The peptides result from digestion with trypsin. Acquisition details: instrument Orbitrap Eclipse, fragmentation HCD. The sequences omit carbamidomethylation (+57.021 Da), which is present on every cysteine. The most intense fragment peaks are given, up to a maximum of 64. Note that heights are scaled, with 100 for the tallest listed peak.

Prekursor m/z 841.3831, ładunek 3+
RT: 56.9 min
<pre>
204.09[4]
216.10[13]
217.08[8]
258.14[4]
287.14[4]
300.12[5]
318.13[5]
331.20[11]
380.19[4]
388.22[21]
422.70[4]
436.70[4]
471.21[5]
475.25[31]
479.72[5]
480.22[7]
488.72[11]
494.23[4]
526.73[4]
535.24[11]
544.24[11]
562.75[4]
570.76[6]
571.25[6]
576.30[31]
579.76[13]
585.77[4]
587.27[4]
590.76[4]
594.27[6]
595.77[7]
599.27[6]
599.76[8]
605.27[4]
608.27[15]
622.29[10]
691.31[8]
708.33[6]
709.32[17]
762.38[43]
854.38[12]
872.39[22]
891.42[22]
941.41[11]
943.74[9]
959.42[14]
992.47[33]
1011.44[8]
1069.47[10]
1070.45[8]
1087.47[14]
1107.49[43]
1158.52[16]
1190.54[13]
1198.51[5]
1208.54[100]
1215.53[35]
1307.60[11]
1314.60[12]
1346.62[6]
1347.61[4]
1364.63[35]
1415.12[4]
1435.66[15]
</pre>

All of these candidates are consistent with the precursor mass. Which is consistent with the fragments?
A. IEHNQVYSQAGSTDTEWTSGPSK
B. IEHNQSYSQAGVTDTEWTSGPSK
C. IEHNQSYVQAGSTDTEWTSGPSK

IEHNQSYSQAGVTDTEWTSGPSK (B).

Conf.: 99%
Fragment annotation: 331.20 -> y3 | 388.22 -> y4 | 475.25 -> y5 | 576.30 -> y6 | 762.38 -> y7 | 891.42 -> y8 | 992.47 -> y9 | 1107.49 -> y10 | 1208.54 -> y11 | 1307.60 -> y12 | 1364.63 -> y13 | 1435.66 -> y14 | 380.19 -> b3 | 494.23 -> b4 | 622.29 -> b5 | 709.32 -> b6 | 872.39 -> b7 | 436.70 -> b7++ | 959.42 -> b8 | 480.22 -> b8++ | 1087.47 -> b9 | 544.24 -> b9++ | 1158.52 -> b10 | 579.76 -> b10++ | 1215.53 -> b11 | 608.27 -> b11++ | 1314.60 -> b12 | 708.33 -> b13++ | 1190.54 -> y11-H2O | 595.77 -> y11-H2O++ | 1346.62 -> y13-H2O | 1347.61 -> y13-NH3 | 605.27 -> b5-NH3 | 691.31 -> b6-H2O | 854.38 -> b7-H2O | 941.41 -> b8-H2O | 471.21 -> b8-H2O++ | 1069.47 -> b9-H2O | 1070.45 -> b9-NH3 | 535.24 -> b9-H2O++ | 570.76 -> b10-H2O++ | 571.25 -> b10-NH3++ | 1198.51 -> b11-NH3 | 599.27 -> b11-H2O++ | 599.76 -> b11-NH3++ | 216.10 -> QS internal | 217.08 -> TD internal | 258.14 -> GVT internal | 287.14 -> SQA internal | 300.12 -> TDT-H2O internal | 318.13 -> TDT internal